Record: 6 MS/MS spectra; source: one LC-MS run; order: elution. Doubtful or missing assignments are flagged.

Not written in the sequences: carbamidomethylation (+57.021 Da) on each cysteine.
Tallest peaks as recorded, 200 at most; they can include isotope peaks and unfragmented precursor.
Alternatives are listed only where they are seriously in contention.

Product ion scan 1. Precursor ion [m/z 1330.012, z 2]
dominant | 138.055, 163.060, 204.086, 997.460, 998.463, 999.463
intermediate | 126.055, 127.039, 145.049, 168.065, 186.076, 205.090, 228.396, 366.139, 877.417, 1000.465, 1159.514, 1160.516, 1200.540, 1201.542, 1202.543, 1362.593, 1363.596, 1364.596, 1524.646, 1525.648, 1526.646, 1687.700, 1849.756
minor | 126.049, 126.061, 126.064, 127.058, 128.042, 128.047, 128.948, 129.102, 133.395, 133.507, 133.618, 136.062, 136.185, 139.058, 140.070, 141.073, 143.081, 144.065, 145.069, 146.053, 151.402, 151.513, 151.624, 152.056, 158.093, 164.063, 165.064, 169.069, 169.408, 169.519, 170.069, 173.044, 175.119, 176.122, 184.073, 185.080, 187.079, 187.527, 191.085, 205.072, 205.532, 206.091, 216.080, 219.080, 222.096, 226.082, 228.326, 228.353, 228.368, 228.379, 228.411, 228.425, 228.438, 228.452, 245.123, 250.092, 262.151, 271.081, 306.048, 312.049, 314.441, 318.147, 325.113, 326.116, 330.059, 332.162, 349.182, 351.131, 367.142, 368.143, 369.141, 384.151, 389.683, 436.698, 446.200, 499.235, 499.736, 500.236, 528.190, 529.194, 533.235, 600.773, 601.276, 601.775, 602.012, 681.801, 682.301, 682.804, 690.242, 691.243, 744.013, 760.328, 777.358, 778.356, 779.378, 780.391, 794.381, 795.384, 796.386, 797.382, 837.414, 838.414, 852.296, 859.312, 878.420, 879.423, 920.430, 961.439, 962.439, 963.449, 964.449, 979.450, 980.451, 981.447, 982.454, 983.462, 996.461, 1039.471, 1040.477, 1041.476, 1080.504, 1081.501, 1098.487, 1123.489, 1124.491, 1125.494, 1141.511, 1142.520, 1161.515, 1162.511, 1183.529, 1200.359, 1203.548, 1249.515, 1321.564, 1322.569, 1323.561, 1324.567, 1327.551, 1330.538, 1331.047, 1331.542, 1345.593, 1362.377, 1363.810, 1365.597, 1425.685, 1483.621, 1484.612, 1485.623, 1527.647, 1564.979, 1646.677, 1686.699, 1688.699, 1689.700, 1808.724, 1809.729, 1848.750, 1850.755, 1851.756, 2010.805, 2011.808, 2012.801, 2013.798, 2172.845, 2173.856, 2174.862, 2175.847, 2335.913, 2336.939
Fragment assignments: no assignments
Matches: unassigned

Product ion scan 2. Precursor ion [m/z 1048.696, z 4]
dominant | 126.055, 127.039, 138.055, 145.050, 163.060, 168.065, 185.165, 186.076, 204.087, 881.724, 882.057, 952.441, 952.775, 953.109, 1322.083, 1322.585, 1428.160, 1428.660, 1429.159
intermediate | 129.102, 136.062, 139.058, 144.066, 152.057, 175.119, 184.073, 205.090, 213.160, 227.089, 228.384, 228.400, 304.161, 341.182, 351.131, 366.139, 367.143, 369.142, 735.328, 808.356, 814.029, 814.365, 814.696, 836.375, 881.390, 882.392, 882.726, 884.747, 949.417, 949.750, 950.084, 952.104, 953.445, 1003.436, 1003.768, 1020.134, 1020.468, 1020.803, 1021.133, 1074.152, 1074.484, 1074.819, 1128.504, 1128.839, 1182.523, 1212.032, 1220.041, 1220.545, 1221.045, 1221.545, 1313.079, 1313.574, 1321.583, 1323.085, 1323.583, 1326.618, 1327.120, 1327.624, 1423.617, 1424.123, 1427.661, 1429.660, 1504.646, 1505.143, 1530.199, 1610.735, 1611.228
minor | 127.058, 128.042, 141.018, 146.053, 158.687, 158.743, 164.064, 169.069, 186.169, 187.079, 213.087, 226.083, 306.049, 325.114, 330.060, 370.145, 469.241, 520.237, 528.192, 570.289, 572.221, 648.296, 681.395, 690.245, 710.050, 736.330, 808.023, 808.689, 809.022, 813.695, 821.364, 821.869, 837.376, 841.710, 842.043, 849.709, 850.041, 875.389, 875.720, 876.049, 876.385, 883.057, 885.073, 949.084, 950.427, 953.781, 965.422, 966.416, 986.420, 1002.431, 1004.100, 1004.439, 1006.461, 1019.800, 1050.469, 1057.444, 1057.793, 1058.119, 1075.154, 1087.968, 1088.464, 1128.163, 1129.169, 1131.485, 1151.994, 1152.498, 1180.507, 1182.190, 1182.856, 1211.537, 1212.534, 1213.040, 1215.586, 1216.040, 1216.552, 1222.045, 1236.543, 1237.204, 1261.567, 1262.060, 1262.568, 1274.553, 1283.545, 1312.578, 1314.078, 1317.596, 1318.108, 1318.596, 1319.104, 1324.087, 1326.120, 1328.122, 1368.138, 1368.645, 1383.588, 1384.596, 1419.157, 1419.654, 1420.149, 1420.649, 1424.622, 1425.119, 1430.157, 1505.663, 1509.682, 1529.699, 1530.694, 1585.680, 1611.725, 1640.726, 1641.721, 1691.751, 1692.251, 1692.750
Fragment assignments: y1 +R at 175.119; y2 +E at 304.161; y4 +SE at 520.237; y5 +Q at 648.296; y6 +S at 735.328; y7 +T at 836.375; y8 +E at 965.422; y10 +TN at 1180.507; y21²⁺ at 1220.041; y21³⁺ at 813.695; b2 +LV at 213.160; y21-NH3²⁺ at 1211.537; a2 at 185.165; ox HexNAc fragment at 138.055; ox HexNAc fragment at 144.066; ox HexNAc-2H2O at 168.065; ox HexNAc-H2O at 186.076; ox HexNAc at 204.087; ox HexHexNAc at 366.139; ox Hex2HexNAc at 528.192; Y1³⁺ at 952.104; Y2³⁺ at 1019.800; Y0²⁺ at 1326.120; Y1²⁺ at 1427.661; int(PDK) at 341.182; int(PDKQ) at 469.241; int(PDKQT) at 570.289; ox HexNAc fragment M+1 at 139.058; ox HexNAc-2H2O M+1 at 169.069; a2 M+1 at 186.169; ox HexNAc-H2O M+1 at 187.079; ox HexNAc M+1 at 205.090; ox HexHexNAc M+1 at 367.143; y6 M+1 at 736.330; y21³⁺ M+1 at 814.029; y21³⁺ M+2 at 814.365; y21³⁺ M+3 at 814.696; y7 M+1 at 837.376; y21-NH3²⁺ M+1 at 1212.032; y21-NH3²⁺ M+2 at 1212.534; y21-NH3²⁺ M+3 at 1213.040; y21²⁺ M+1 at 1220.545; y21²⁺ M+2 at 1221.045; y21²⁺ M+3 at 1221.545; Y0²⁺ M+1 at 1326.618; Y0²⁺ M+2 at 1327.120; Y0²⁺ M+3 at 1327.624; Y1²⁺ M+1 at 1428.160; Y1²⁺ M+2 at 1428.660; Y1²⁺ M+3 at 1429.159
Matches:
- LVPDKQTTSEDEKTN[Glycan:HexNAc2Hex7]ETSQSEER - highly likely

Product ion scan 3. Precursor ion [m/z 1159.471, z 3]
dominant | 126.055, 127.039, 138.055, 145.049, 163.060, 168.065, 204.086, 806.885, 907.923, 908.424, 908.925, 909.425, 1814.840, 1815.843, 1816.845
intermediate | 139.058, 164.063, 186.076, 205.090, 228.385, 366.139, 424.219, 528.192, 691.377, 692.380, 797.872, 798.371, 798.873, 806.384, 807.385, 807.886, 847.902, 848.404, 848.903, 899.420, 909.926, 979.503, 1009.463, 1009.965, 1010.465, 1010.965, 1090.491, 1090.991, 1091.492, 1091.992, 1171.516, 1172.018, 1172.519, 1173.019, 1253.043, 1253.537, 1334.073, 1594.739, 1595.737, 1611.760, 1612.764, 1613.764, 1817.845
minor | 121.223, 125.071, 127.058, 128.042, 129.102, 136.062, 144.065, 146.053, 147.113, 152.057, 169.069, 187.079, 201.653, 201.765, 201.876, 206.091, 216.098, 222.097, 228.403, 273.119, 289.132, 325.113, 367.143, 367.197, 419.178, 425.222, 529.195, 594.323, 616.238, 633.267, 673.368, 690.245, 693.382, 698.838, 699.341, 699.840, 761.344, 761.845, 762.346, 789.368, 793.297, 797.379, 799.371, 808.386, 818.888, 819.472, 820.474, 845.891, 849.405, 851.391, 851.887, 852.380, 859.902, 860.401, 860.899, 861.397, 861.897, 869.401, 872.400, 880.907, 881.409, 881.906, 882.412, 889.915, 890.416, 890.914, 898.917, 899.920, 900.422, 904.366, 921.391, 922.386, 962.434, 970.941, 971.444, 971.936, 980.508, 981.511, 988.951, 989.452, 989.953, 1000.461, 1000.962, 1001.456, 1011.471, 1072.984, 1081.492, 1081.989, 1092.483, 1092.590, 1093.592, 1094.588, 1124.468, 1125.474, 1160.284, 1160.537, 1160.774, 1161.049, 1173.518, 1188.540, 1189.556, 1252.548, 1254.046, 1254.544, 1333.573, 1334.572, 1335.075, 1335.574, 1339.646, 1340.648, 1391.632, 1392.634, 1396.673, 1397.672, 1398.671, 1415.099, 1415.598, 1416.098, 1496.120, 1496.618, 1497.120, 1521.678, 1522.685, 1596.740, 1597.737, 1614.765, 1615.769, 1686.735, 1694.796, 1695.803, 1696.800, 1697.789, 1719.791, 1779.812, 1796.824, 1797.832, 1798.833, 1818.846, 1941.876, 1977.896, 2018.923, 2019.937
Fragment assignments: y1 +K at 147.113; y3 +GY at 367.197; y4 +G at 424.219; y6 +GI at 594.323; y7 +P at 691.377; y8 +K at 819.472; y9 +C at 979.503; y10 +I at 1092.590; y13 +GSC at 1396.673; y13²⁺ at 698.838; b2 +TN at 216.098; b3 +G at 273.119; b6 +SCI at 633.267; b7 +C at 793.297; b8 +K at 921.391; b11 +PGI at 1188.540; y1-H2O at 129.102; b6-NH3 at 616.238; b8-NH3 at 904.366; b11-NH3 at 1171.516; ox HexNAc fragment at 138.055; ox HexNAc fragment at 144.065; ox HexNAc-2H2O at 168.065; ox HexNAc-H2O at 186.076; ox HexNAc at 204.086; ox HexHexNAc at 366.139; ox Hex2HexNAc at 528.192; Y0²⁺ at 806.384; Y1²⁺ at 907.923; Y2²⁺ at 1009.463; Y3²⁺ at 1090.491; Y5²⁺ at 1252.548; Y0 at 1611.760; Y1 at 1814.840; int(CK) at 289.132; ox HexNAc fragment M+1 at 139.058; ox HexNAc-2H2O M+1 at 169.069; ox HexNAc-H2O M+1 at 187.079; ox HexNAc M+1 at 205.090; ox HexNAc M+2 at 206.091; ox HexHexNAc M+1 at 367.143; y4 M+1 at 425.222; ox Hex2HexNAc M+1 at 529.195; y7 M+1 at 692.380; y7 M+2 at 693.382; y13²⁺ M+1 at 699.341; y13²⁺ M+2 at 699.840; Y0²⁺ M+1 at 806.885; Y0²⁺ M+2 at 807.385; Y0²⁺ M+3 at 807.886; y8 M+1 at 820.474; Y1²⁺ M+1 at 908.424; Y1²⁺ M+2 at 908.925; Y1²⁺ M+3 at 909.425; b8 M+1 at 922.386; y9 M+1 at 980.508; y9 M+2 at 981.511; Y2²⁺ M+1 at 1009.965; Y2²⁺ M+2 at 1010.465; Y2²⁺ M+3 at 1010.965; Y3²⁺ M+1 at 1090.991; Y3²⁺ M+2 at 1091.492; Y3²⁺ M+3 at 1091.992; y10 M+1 at 1093.592; y10 M+2 at 1094.588; Y5²⁺ M+1 at 1253.043; Y5²⁺ M+2 at 1253.537; Y5²⁺ M+3 at 1254.046; y13 M+1 at 1397.672; y13 M+2 at 1398.671; Y0 M+1 at 1612.764; Y0 M+2 at 1613.764; Y0 M+3 at 1614.765; Y1 M+1 at 1815.843; Y1 M+2 at 1816.845; Y1 M+3 at 1817.845
Matches:
- TN[Glycan:HexNAc2Hex9]GSCICKPGIGGYK - highly likely

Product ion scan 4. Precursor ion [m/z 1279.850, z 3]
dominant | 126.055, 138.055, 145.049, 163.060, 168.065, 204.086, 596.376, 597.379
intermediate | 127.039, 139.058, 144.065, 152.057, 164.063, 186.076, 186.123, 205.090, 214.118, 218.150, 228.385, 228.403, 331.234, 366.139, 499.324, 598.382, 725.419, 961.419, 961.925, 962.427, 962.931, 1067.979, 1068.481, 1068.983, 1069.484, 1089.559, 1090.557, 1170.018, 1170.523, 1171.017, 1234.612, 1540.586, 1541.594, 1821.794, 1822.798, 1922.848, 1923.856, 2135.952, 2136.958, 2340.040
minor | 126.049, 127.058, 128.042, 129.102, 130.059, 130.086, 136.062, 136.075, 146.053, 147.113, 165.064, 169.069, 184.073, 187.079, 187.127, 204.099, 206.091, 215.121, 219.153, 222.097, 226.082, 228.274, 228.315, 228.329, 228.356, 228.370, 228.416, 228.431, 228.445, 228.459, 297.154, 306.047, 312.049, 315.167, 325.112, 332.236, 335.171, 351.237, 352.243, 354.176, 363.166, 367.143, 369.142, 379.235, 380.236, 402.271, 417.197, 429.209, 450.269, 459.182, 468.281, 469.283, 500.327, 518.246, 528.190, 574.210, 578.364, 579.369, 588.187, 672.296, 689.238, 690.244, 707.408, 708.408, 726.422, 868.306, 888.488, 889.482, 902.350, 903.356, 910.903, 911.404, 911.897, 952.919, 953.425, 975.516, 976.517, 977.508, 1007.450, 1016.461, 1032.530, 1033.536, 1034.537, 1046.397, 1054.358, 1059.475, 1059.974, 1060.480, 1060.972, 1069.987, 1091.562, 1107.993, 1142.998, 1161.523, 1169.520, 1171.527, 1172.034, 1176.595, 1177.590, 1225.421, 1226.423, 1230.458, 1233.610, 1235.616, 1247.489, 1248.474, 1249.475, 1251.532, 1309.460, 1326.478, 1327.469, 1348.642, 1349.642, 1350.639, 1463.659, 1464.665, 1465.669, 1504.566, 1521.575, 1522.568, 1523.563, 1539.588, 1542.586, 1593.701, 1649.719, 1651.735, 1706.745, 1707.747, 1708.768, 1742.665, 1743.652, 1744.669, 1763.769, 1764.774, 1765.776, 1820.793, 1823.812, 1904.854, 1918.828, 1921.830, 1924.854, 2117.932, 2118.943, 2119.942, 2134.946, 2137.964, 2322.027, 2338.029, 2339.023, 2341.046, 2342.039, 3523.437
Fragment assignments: y1 +K at 147.113; y2 +A at 218.150; y3 +I at 331.234; y4 +A at 402.271; y5 +P at 499.324; y6 +P at 596.376; y7 +E at 725.419; y8 +Y at 888.488; y9 +S at 975.516; y10 +G at 1032.530; y11 +G at 1089.559; y12 +S at 1176.595; y13 +G at 1233.610; y14 +D at 1348.642; y15 +D at 1463.659; y17 +GE at 1649.719; y20 +GGG at 1820.793; y20²⁺ at 910.903; y21 +T at 1921.830; y21²⁺ at 961.419; b2 +NV at 214.118; b3 +T at 315.167; b10 at 902.350; b17 at 1539.588; y1-H2O at 129.102; y1-NH3 at 130.086; y7-H2O at 707.408; y21-NH3²⁺ at 952.919; b4-H2O at 354.176; b17-H2O at 1521.575; b17-NH3 at 1522.568; a2 at 186.123; ox HexNAc fragment at 138.055; ox HexNAc fragment at 144.065; ox HexNAc-2H2O at 168.065; ox HexNAc-H2O at 186.076; ox HexNAc at 204.086; ox HexHexNAc at 366.139; ox Hex2HexNAc at 528.190; Y0²⁺ at 1067.979; Y1²⁺ at 1169.520; Y0 at 2134.946; Y1 at 2338.029; int(PPAI) at 379.235; int(PPAIA) at 450.269; immonium Y at 136.075; ox HexNAc fragment M+1 at 139.058; ox HexNAc-2H2O M+1 at 169.069; ox HexNAc-H2O M+1 at 187.079; a2 M+1 at 187.127; ox HexNAc M+1 at 205.090; ox HexNAc M+2 at 206.091; b2 M+1 at 215.121; y2 M+1 at 219.153; y3 M+1 at 332.236; ox HexHexNAc M+1 at 367.143; int(PPAI) M+1 at 380.236; y5 M+1 at 500.327; y6 M+1 at 597.379; y6 M+2 at 598.382; y7-H2O M+1 at 708.408; y7 M+1 at 726.422; b10 M+1 at 903.356; y20²⁺ M+1 at 911.404; y21-NH3²⁺ M+1 at 953.425; y21²⁺ M+1 at 961.925; y21²⁺ M+2 at 962.427; y21²⁺ M+3 at 962.931; y9 M+1 at 976.517; y10 M+1 at 1033.536; y10 M+2 at 1034.537; Y0²⁺ M+1 at 1068.481; Y0²⁺ M+2 at 1068.983; Y0²⁺ M+3 at 1069.484; y11 M+1 at 1090.557; y11 M+2 at 1091.562; y13 M+1 at 1234.612; y13 M+2 at 1235.616; y14 M+1 at 1349.642; y14 M+2 at 1350.639; b17-NH3 M+1 at 1523.563; b17 M+1 at 1540.586; b17 M+2 at 1541.594; b17 M+3 at 1542.586; y20 M+1 at 1821.794; y20 M+2 at 1822.798; y20 M+3 at 1823.812; y21 M+1 at 1922.848; y21 M+2 at 1923.856; y21 M+3 at 1924.854; Y1 M+1 at 2339.023; Y1 M+2 at 2340.040; Y1 M+3 at 2341.046
Matches:
- N[Glycan:HexNAc2Hex8]VTGGGGEDDGSGGSYEPPAIAK - highly likely

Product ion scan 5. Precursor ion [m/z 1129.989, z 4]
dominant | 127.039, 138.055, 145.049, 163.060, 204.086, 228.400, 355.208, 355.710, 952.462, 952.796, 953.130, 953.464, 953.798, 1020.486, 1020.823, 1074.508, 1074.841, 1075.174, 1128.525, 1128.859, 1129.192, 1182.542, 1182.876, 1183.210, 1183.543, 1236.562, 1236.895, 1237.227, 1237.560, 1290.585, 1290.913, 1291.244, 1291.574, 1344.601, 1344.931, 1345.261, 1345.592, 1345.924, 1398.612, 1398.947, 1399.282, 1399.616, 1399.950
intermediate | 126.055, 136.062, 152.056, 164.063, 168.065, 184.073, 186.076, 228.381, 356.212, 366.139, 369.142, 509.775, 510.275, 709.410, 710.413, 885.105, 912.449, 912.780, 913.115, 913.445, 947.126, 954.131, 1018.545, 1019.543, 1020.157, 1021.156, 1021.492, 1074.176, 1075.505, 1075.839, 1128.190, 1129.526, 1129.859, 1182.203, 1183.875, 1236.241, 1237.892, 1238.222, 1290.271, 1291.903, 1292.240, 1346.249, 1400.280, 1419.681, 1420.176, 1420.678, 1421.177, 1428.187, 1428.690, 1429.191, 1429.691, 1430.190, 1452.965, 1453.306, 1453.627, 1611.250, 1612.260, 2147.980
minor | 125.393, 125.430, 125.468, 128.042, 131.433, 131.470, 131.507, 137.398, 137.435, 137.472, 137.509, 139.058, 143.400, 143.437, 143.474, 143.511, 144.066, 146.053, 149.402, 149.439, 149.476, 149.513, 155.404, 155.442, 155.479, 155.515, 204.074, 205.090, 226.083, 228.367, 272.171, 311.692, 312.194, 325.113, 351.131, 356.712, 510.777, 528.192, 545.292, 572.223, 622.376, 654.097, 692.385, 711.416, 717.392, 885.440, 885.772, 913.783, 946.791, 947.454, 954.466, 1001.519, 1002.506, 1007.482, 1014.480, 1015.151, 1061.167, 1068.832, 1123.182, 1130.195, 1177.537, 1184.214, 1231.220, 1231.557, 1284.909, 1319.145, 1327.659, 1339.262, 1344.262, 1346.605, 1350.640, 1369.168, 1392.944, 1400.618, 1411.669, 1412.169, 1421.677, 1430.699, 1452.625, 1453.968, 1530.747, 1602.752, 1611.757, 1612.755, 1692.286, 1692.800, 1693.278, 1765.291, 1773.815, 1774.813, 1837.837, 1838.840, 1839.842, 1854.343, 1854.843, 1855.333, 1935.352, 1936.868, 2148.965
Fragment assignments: y2 +PR at 272.171; y5 +PPR at 622.376; y5²⁺ at 311.692; y6 +S at 709.410; y6²⁺ at 355.208; y9 +PPD at 1018.545; y9²⁺ at 509.775; y10²⁺ +A at 545.292; y6-NH3 at 692.385; y9-NH3 at 1001.519; ox HexNAc fragment at 138.055; ox HexNAc fragment at 144.066; ox HexNAc-2H2O at 168.065; ox HexNAc-H2O at 186.076; ox HexNAc at 204.086; ox HexHexNAc at 366.139; ox Hex2HexNAc at 528.192; Y1³⁺ at 952.462; Y2³⁺ at 1020.157; Y3³⁺ at 1074.176; Y4³⁺ at 1128.190; Y5³⁺ at 1182.203; Y1²⁺ at 1428.187; ox HexNAc fragment M+1 at 139.058; ox HexNAc M+1 at 205.090; y5²⁺ M+1 at 312.194; y6²⁺ M+1 at 355.710; y6²⁺ M+2 at 356.212; y6²⁺ M+3 at 356.712; y9²⁺ M+1 at 510.275; y9²⁺ M+2 at 510.777; y6 M+1 at 710.413; y6 M+2 at 711.416; Y1³⁺ M+1 at 952.796; Y1³⁺ M+2 at 953.130; Y1³⁺ M+3 at 953.464; y9 M+1 at 1019.543
Matches:
- RGEEN[Glycan:HexNAc2Hex9]VTFCQTQLAPPDSPPRPR - highly likely

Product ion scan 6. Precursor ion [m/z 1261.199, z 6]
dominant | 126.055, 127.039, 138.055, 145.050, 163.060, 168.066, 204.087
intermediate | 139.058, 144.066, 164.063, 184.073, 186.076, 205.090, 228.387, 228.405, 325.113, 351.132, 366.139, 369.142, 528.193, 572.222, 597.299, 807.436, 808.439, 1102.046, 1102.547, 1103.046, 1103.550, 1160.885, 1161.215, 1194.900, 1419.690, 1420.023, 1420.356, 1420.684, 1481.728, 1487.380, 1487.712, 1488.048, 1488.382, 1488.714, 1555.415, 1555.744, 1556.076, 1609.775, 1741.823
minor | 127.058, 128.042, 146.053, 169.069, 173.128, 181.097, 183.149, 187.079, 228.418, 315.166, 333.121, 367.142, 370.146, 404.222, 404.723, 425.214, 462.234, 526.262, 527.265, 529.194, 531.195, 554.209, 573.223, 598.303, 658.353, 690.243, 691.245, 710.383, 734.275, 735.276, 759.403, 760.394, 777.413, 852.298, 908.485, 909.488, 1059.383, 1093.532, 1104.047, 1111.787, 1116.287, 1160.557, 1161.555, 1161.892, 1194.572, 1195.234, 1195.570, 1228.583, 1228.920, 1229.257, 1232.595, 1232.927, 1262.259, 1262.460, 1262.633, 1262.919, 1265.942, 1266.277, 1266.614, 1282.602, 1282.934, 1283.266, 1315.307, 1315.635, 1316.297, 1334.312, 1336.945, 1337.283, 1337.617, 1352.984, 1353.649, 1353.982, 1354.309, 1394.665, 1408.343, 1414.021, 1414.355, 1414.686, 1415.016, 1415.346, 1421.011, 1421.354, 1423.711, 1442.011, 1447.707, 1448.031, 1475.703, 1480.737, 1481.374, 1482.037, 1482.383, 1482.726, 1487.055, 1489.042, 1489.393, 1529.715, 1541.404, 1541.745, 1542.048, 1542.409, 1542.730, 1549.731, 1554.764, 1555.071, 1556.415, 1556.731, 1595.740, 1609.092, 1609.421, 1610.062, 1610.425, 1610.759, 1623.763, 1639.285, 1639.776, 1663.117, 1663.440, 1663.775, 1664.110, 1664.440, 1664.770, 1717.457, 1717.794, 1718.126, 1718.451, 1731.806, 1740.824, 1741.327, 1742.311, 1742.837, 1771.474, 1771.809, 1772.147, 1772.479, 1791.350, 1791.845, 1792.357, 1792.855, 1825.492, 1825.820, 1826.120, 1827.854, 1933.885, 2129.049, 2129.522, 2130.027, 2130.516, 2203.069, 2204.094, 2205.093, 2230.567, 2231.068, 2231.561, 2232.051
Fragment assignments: no assignments
Matches: unassigned

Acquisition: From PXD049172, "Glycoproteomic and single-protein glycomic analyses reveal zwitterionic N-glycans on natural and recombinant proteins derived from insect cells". Species in the dataset: Spodoptera frugiperda and Trichoplusia ni. Qualitative glycoproteomic survey of the native N-glycoproteome of insect cell lines used for recombinant protein production, looking for non-human glycan features such as phosphorylcholine and glucuronic acid. Whole-cell tryptic digests were enriched for glycopeptides by ion-pairing HILIC, and individual fractions were analysed by LC-MS/MS. These runs are fractions of a single pooled Sf9 sample. Recorded for this sample: strain: Sf9; material: whole cell lysate; medium: IPL-41 medium without additives; time: 4 days; extract: tryptic glycopeptides, IP-HILIC enriched; fraction: IP-HILIC fraction 39. The digestion used trypsin. Instrument | Orbitrap Exploris 480.